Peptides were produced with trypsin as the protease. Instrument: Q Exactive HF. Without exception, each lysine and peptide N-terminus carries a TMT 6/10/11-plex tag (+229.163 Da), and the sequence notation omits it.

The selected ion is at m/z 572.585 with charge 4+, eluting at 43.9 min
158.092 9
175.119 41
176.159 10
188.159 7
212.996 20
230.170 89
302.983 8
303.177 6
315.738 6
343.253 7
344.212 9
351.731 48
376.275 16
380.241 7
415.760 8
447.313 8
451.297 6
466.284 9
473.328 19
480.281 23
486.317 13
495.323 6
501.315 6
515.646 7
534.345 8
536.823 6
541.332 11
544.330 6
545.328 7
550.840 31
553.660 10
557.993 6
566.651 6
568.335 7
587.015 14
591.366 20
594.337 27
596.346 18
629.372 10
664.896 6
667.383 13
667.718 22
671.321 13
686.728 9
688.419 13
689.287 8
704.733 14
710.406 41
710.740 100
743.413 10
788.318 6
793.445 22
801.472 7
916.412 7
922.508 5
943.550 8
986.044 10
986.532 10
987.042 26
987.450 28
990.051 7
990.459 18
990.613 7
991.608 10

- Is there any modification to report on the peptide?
  No.

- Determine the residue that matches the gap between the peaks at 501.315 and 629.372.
  For a gap of 128.057, the match is glutamine (Q), with residue mass 128.059.

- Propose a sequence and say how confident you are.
  * KDGAEIDKNQVNIR (confidence 99%)

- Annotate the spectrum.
  230.170 whole tag | 351.731 b2++ | 175.119 y1 | 550.840 y7++ | 594.337 b7++ | 480.281 b5++ | 793.445 y12++ | 667.718 b12+++ 13C | 596.346 b10+++ | 667.383 b12+++ | 553.660 b9+++ | 629.372 y5 | 743.413 y6 | 158.092 y1-NH3 | 943.550 b11++ | 415.760 b4++ | 568.335 parent-NH3++++ | 380.241 b3++ | 515.646 b8+++ | 536.823 b6++ | 664.896 y9++ | 501.315 y4

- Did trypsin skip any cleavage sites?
  2 skipped, after K1 and K8.

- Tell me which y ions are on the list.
  y1, y4, y5, y6, y7, y9 and y12.

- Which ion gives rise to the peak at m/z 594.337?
  That peak, m/z 594.337, is b7++: the first 7 residues (KDGAEID), charge 2+.

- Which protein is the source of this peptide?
  Myosin-binding protein C, slow-type (MYBPC1, A0A3Q2L3W6), residues 894 to 907.